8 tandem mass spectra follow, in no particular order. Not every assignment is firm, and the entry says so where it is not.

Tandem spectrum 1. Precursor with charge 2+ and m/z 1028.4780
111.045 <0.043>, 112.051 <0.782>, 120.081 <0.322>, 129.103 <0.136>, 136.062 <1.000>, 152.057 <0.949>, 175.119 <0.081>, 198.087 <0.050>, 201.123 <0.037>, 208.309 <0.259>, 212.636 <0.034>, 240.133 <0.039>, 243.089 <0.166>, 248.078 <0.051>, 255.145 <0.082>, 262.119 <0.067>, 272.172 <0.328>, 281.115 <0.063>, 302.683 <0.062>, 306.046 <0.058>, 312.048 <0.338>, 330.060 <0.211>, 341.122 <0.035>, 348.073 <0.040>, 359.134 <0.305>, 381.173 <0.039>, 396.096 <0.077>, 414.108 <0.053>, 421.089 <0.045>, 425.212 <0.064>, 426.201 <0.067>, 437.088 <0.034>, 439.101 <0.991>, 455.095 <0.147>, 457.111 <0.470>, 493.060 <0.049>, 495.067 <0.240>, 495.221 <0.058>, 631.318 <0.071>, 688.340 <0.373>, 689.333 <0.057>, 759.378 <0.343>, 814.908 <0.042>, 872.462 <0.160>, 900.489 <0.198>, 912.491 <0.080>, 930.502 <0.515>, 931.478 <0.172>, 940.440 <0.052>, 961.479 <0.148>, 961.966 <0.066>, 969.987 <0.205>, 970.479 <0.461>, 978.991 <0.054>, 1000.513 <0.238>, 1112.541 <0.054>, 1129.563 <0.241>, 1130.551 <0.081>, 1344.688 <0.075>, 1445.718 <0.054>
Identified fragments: 175.119 y1 +R, 272.172 y2 +P, 631.318 y6, 688.340 y7 +G, 759.378 y8 +A, 872.462 y9 +L, 1000.513 y10 +Q, 1129.563 y11 +E, 1344.688 y13 +SK, 255.145 y2-NH3, 1112.541 y11-NH3, 814.908 y16-H3PO4(2+), 198.087 b2-H2O, 425.212 b4-H2O, 426.201 b4-NH3, 978.991 precursor-H3PO4(2+)
Suggested sequence: QSINS(ph)TSKEQLAGGSTNPR as its M+1 isotope - 0.90 or QSINST(ph)SKEQLAGGSTNPR as its M+1 isotope - 0.05
Modified residues: phosphorylation on S5; Source protein: Nucleoporin-9 (nup-9, V5IRD3); Organism: Neurospora crassa

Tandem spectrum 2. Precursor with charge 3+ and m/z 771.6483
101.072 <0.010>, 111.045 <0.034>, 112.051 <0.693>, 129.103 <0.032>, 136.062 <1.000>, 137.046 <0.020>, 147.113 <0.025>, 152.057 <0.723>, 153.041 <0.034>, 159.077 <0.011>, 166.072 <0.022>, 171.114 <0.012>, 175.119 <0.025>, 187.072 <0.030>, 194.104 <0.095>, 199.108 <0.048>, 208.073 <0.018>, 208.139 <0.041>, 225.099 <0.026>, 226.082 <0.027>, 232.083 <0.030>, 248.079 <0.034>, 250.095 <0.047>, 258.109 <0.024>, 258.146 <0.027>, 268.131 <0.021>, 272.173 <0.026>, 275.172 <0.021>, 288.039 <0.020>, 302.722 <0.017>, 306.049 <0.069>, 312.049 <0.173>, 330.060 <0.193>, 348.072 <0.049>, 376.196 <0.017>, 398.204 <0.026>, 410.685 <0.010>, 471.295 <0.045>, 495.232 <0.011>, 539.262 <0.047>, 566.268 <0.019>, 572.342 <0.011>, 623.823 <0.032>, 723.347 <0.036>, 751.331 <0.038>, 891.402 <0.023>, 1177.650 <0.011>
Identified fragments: 175.119 y1 +R, 376.196 y3 +SN, 539.262 y4 +Y, 751.331 y6 +PD, 225.099 b2 +SH, 495.232 b5 +GNV, 566.268 b6 +A, 410.685 y7-H3PO4(2+), 891.402 y8-H3PO4, 101.072 Imm-Q
Suggested sequence: SHGNVAGGSQGGGGEAAS(ph)PDYSNR as its M+1 isotope - 0.90
Modified residues: phosphorylation on S18; Source protein: FYVE-domain-containing protein (NCU08360, Q7SGQ5); Organism: Neurospora crassa

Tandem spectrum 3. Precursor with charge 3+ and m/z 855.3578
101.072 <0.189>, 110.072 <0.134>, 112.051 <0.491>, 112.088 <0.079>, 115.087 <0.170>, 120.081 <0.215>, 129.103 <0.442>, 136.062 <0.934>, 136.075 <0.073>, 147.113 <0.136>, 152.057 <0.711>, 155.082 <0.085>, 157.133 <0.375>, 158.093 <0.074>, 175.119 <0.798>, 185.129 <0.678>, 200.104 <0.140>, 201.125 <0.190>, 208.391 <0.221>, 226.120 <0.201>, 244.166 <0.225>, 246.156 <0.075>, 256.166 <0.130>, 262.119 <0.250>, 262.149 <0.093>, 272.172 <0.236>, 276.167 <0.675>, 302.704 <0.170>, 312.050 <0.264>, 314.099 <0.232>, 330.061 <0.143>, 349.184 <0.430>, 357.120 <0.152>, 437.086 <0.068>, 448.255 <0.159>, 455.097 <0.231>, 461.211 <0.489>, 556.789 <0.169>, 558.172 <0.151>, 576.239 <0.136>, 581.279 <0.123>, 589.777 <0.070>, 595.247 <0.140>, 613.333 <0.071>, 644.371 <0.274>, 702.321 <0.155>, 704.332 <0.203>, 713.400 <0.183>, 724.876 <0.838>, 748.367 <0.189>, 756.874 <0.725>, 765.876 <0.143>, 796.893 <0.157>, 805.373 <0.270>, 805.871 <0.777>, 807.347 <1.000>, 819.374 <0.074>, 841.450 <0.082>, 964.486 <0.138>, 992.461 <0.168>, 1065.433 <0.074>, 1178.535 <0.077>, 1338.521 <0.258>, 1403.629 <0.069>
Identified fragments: 175.119 y1 +R, 461.211 y4 +GND, 576.239 y5 +D, 704.332 y6 +K, 819.374 y7 +D, 1065.433 y9 +DM, 1403.629 y12 +PQL, 702.321 y12(2+), 185.129 b2 +LA, 256.166 b3 +A, 807.347 b15(2+), 158.093 y1-NH3, 157.133 a2, 101.072 Imm-Q, 112.088 Imm-R-NH3
Suggested sequence: LAAQGGSARS(ph)T(ph)PQLDMDKDGNDR as its M+1 isotope - 0.45 or LAAQGGS(ph)ARST(ph)PQLDMDKDGNDR as its M+1 isotope - 0.30 or LAAQGGS(ph)ARS(ph)TPQLDMDKDGNDR as its M+1 isotope - 0.10
Source protein: Cell polarity protein (NCU00622, Q7SI30); Organism: Neurospora crassa

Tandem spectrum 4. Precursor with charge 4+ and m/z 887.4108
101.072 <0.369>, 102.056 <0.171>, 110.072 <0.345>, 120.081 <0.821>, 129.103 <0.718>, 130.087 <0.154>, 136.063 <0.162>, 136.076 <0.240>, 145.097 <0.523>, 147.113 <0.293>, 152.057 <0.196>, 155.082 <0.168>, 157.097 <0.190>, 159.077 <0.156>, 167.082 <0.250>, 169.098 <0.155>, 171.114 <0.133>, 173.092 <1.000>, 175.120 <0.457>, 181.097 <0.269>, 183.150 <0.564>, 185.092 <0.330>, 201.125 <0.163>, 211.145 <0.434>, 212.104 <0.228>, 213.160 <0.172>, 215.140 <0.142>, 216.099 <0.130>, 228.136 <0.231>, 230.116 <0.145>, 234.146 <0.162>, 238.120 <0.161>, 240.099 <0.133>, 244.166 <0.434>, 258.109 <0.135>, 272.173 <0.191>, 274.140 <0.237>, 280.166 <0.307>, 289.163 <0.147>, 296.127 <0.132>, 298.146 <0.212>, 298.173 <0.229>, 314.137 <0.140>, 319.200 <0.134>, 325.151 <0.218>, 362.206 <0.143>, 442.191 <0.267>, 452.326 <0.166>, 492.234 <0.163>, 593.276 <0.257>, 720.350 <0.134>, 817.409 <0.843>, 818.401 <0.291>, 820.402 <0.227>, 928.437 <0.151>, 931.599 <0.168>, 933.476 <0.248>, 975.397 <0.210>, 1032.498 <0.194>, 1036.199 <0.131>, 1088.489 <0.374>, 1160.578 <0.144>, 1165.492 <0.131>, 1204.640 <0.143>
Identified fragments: 147.113 y1 +K, 234.146 y2 +S, 362.206 y3 +Q, 720.350 y6 +TQE, 817.409 y7 +P, 1032.498 y9 +SQ, 173.092 b2 +TA, 274.140 b3 +T, 129.103 y1-H2O, 130.087 y1-NH3, 928.437 y8-NH3, 155.082 b2-H2O, 145.097 a2, 296.127 int PSE-H2O, 314.137 int PSE, 442.191 int PSEQ, 101.072 Imm-Q, 102.056 Imm-E, 110.072 Imm-H
Suggested sequence: TATPSEQPS(ph)ASKTHLSEKEPAQ(deam)QSQPTQEQSK - 0.15 or TATPS(ph)EQPSASKTHLSEKEPAQQSQPTQEQSK as its M+1 isotope - 0.15 or TATPSEQPS(ph)ASKTHLSEKEPAQQ(deam)SQPTQEQSK - 0.10 or TATPSEQ(deam)PS(ph)ASKTHLSEKEPAQQSQPTQEQSK - 0.10 or other - 0.50

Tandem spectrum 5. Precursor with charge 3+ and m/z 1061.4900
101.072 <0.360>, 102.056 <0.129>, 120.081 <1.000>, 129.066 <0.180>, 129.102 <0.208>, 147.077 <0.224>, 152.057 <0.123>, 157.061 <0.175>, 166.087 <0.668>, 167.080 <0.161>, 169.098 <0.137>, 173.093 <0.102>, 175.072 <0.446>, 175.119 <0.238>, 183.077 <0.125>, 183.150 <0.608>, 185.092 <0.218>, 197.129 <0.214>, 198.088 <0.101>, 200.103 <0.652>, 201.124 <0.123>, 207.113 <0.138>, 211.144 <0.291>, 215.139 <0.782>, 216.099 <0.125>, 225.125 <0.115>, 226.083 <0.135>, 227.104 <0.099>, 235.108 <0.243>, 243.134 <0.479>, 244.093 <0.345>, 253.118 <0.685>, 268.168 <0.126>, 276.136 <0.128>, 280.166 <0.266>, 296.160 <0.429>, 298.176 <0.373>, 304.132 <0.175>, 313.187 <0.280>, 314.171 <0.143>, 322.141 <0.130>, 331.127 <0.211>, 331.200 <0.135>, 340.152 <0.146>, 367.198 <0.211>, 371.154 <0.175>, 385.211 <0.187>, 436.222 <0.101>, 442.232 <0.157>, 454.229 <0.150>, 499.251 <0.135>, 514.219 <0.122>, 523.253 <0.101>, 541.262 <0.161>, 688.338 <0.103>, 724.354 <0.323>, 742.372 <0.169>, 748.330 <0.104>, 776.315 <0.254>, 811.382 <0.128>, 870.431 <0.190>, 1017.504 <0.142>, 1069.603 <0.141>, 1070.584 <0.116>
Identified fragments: 166.087 y1 +F, 253.118 y2 +S, 340.152 y3 +S, 514.219 y5 +SS, 724.354 y7 +PI, 811.382 y8 +S, 243.134 b2 +EI, 314.171 b3 +A, 442.232 b4 +Q, 235.108 y2-H2O, 322.141 y3-H2O, 225.125 b2-H2O, 296.160 b3-H2O, 102.056 a1, 215.139 a2, 280.166 int SPI-H2O, 298.176 int SPI, 313.187 int IAQ, 385.211 int SPIS, 499.251 int PTGDK, 101.072 Imm-Q, 120.081 Imm-F
Suggested sequence: EIAQPTGDKTAAQFSVS(ph)PSTFQSPISSSSF - 0.35 or EIAQPTGDKTAAQFS(ph)VSPSTFQSPISSSSF - 0.15 or EIAQPTGDKT(ph)AAQFSVSPSTFQSPISSSSF - 0.10 or EIAQPT(ph)GDKTAAQFSVSPSTFQSPISSSSF - 0.10 or other - 0.30

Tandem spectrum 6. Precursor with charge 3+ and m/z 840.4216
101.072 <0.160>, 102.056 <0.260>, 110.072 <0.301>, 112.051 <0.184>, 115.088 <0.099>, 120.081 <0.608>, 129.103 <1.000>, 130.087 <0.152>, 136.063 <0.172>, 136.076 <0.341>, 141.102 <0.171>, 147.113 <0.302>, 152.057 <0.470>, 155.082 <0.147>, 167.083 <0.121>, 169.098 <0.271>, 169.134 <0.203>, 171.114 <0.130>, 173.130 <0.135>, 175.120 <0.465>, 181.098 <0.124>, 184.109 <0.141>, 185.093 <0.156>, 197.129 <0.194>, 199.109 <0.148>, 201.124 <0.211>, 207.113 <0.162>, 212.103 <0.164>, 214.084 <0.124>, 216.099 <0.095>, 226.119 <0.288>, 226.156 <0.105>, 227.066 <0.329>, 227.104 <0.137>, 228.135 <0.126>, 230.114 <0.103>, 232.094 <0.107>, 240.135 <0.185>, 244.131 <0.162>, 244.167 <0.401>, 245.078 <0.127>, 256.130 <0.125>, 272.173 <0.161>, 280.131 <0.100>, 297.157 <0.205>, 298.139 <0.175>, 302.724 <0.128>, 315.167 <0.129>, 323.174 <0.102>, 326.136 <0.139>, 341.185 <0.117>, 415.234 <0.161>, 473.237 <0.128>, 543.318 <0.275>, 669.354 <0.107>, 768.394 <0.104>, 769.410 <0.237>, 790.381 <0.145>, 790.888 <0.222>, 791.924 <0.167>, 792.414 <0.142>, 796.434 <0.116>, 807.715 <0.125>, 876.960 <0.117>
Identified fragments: 147.113 y1 +K, 543.318 y5, 769.410 y7 +PE, 244.131 b2 +DK, 315.167 b3 +A, 473.237 b5 +SA, 669.354 b7 +PV, 129.103 y1-H2O, 130.087 y1-NH3, 792.414 y16-H3PO4(2+), 226.119 b2-H2O, 227.104 b2-NH3, 297.157 b3-H2O, 298.139 b3-NH3, 102.056 Imm-E
Suggested sequence: DKASAPVPAATATTSKAT(ph)PEPEAVK as its M+1 isotope - 0.65 or DKASAPVPAATATTS(ph)KATPEPEAVK as its M+1 isotope - 0.10 or other - 0.25

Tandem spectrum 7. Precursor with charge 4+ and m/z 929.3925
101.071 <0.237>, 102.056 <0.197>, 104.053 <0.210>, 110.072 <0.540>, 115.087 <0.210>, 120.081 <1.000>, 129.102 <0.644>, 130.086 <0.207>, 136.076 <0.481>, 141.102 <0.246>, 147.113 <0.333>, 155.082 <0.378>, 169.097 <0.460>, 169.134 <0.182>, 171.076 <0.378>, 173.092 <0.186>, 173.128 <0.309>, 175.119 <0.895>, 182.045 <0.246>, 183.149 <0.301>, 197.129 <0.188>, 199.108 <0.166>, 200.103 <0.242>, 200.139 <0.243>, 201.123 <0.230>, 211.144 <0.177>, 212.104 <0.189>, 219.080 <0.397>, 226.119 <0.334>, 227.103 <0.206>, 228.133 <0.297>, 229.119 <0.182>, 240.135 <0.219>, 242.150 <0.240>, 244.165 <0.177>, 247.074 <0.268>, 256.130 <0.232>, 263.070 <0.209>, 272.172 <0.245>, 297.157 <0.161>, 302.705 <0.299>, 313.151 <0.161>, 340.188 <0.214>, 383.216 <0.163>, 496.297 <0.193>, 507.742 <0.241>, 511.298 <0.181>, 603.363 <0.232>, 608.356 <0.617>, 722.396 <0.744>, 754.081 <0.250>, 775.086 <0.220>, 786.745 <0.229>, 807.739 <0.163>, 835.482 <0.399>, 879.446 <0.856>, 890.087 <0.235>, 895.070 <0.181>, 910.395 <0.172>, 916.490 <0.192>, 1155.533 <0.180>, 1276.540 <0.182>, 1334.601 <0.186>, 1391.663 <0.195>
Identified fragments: 175.119 y1 +R, 383.216 y3 +AH, 496.297 y4 +I, 722.396 y6 +PE, 835.482 y7 +I, 247.074 b2 +DM, 219.080 a2, 200.103 int AAG, 242.150 int AGL, 256.130 int PGT, 340.188 int IPE, 101.071 Imm-Q, 102.056 Imm-E, 104.053 Imm-M, 110.072 Imm-H
Suggested sequence: DMDS(ph)ATAAGLPGTSSGEQSGGGHHPGSM(ox)SDIPEIAHR as its M+1 isotope - 0.10 or DM(ox)DSATAAGLPGTSSGEQSGGGHHPGSMS(ph)DIPEIAHR as its M+1 isotope - 0.10 or DM(ox)DSATAAGLPGTSSGEQSGGGHHPGS(ph)MSDIPEIAHR as its M+1 isotope - 0.10 or DM(ox)DS(ph)ATAAGLPGTSSGEQSGGGHHPGSMSDIPEIAHR as its M+1 isotope - 0.10 or other - 0.60

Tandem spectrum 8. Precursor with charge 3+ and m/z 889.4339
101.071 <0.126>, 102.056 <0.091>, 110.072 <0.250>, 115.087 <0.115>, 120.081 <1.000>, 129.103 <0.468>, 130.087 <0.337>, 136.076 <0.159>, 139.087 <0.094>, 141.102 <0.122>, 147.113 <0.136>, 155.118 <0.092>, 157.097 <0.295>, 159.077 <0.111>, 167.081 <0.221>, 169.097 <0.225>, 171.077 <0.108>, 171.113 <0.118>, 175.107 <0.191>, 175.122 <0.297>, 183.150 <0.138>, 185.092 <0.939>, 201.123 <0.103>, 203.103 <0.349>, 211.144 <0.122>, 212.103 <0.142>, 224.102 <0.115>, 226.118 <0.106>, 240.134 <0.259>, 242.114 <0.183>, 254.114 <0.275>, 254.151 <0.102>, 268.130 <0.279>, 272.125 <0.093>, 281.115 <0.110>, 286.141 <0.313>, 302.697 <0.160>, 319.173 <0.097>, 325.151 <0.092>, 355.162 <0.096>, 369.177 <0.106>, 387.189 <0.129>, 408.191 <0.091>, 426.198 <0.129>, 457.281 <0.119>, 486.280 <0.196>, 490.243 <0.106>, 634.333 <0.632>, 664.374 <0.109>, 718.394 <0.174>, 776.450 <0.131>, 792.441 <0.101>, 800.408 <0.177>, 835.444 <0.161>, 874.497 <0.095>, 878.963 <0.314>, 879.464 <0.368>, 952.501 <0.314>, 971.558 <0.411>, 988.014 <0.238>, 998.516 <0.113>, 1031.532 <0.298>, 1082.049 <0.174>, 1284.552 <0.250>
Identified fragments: 175.122 y1 +R, 319.173 y3 +SG, 634.333 y6 +PFA, 203.103 b2 +TT, 800.408 y8-H3PO4, 998.516 y10-H3PO4, 718.394 y14-H3PO4(2+), 835.444 y16-H3PO4(2+), 878.963 y17-H3PO4(2+), 952.501 y18-H3PO4(2+), 988.014 y19-H3PO4(2+), 1031.532 y20-H3PO4(2+), 1082.049 y21-H3PO4(2+), 185.092 b2-H2O, 286.141 b3-H2O, 387.189 b4-H2O, 175.107 a2, 141.102 int PA-CO, 159.077 int SA, 169.097 int PA, 120.081 Imm-F, 879.464 y17-H3PO4(2+)+i
Suggested sequence: TTTTTSAFSSFPAIRPTPS(ph)PFASGR as its M+1 isotope - 0.85 or TTTTTSAFSSFPAIRPT(ph)PSPFASGR as its M+1 isotope - 0.05
Modified residues: phosphorylation on S19; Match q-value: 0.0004; Source protein: UBA/TS-N domain-containing protein (NCU03622, Q1K7R1); Organism: Neurospora crassa

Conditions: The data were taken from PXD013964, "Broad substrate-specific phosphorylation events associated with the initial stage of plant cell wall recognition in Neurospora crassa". Taxonomy: Neurospora crassa. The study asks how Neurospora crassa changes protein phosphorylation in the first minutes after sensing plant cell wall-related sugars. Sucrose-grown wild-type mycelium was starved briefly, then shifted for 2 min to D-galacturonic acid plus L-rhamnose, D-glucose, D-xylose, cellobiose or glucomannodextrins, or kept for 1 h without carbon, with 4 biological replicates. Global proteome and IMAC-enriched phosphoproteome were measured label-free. Enzymatic digestion was performed using trypsin. Spectra from Q Exactive.